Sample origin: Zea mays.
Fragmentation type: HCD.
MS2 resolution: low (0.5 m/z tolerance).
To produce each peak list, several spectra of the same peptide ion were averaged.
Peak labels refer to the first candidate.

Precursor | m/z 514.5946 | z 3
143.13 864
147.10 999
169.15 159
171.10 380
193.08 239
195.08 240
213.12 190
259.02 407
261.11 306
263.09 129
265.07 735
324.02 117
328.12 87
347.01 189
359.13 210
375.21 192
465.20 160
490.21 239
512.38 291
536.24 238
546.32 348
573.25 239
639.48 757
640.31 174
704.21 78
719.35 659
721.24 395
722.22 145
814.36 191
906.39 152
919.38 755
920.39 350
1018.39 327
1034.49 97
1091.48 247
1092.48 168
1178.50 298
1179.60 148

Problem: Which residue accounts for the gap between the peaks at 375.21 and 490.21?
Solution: The gap amounts to 115.00; the matching residue is aspartate (D) at residue mass 115.03.

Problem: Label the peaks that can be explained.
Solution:
147.10 → y1 +K
375.21 → y3 +DI
490.21 → y4 +D
719.35 → y6 +TK
919.38 → y8 +SI
1034.49 → y9 +D
1091.48 → y10 +G
546.32 → y10++
1178.50 → y11 +S
639.48 → y12++ +V
721.24 → y13++ +Y
265.07 → b2 +TY
906.39 → b9-H2O
920.39 → y8 M+1
1092.48 → y10 M+1
1179.60 → y11 M+1

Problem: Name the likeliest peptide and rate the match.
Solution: TYVSGDSITKDDIK
Conf.: almost certain